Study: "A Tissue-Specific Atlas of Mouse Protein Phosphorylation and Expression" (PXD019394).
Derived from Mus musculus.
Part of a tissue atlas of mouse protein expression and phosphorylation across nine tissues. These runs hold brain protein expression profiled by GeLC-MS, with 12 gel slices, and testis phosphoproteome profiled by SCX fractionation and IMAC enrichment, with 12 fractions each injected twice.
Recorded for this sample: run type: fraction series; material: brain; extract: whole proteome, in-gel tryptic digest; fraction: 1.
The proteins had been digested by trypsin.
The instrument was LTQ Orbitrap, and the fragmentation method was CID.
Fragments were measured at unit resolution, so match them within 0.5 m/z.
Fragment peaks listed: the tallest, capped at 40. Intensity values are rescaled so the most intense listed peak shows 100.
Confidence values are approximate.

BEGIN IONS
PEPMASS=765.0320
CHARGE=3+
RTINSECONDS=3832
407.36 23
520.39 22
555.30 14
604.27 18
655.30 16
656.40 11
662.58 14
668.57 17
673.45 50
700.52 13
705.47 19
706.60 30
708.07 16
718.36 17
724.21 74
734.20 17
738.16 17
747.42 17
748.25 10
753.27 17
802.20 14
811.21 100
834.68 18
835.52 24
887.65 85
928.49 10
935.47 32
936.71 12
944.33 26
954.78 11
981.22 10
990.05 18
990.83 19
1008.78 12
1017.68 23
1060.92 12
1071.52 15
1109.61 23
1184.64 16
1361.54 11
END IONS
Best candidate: WQASSLPADDLC(+71.04)TENAIM(+15.99)LK
Confidence in the match: 90%
Modified residues: propionamide on C12 and oxidation on M18; Calculated mass: 2292.0766 Da; Intensity explained: 56%; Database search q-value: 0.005; Species: Mus musculus; Neutral mass: 2292.074 Da; Residues whose order the peaks leave open: W1-Q2, S4-L6, P7-D10, T13-E14, N15-A16, L19-K20
What each peak is: 407.36 -> y3, 520.39 -> y4, 555.30 -> y9^2, 655.30 -> b6-H2O, 673.45 -> b6, 705.47 -> y6, 811.21 -> y14^2, 887.65 -> b16^2, 928.49 -> a9, 935.47 -> y8, 944.33 -> b17^2, 954.78 -> y17^2, 981.22 -> y18-H2O^2, 990.05 -> y18^2, 1017.68 -> b18^2, 1071.52 -> b10, 1109.61 -> y9, 1184.64 -> b11